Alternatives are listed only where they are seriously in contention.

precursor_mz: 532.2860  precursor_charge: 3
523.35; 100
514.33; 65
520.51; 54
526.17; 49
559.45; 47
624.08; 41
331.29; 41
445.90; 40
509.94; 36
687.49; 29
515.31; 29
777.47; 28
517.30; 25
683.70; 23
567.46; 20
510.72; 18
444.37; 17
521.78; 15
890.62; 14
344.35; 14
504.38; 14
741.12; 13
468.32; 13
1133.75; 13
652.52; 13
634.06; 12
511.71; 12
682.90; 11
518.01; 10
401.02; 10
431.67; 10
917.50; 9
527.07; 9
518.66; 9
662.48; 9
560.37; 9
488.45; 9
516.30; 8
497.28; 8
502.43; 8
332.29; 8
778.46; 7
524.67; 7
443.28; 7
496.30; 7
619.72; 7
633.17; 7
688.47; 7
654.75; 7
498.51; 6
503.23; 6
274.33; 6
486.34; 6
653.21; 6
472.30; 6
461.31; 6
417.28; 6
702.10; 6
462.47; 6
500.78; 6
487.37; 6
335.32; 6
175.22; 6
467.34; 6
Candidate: EVKPPEDLQDLGVR
Reliability: 99%
Next best: none found
Theoretical neutral mass: 1593.8362 Da; Intensity explained: 38%; Observed mass: 1593.836 Da; Order not fixed by the main ion series: E1-D7
Assignments:
* 175.22 = y1
* 274.33 = y2
* 331.29 = y3
* 344.35 = y6²⁺
* 401.02 = y7²⁺
* 444.37 = y4
* 445.90 = b8-H2O²⁺
* 509.94 = b9-H2O²⁺
* 518.66 = b9²⁺
* 559.45 = y5
* 560.37 = y5 iso1
* 567.46 = b10-H2O²⁺
* 624.08 = b11-H2O²⁺
* 633.17 = b11²⁺
* 652.52 = b12-H2O²⁺ or a6
* 662.48 = b6-H2O
* 687.49 = y6
* 688.47 = y6 iso1
* 702.10 = b13-H2O²⁺
* 777.47 = b7-H2O
* 890.62 = b8-H2O

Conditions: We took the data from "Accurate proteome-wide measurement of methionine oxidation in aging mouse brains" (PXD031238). The sample analysed here came from Mus musculus. Proteins were proteolysed with trypsin. Which instrument and fragmentation? Orbitrap Fusion Lumos and CID. Fragment tolerance: 0.5 m/z.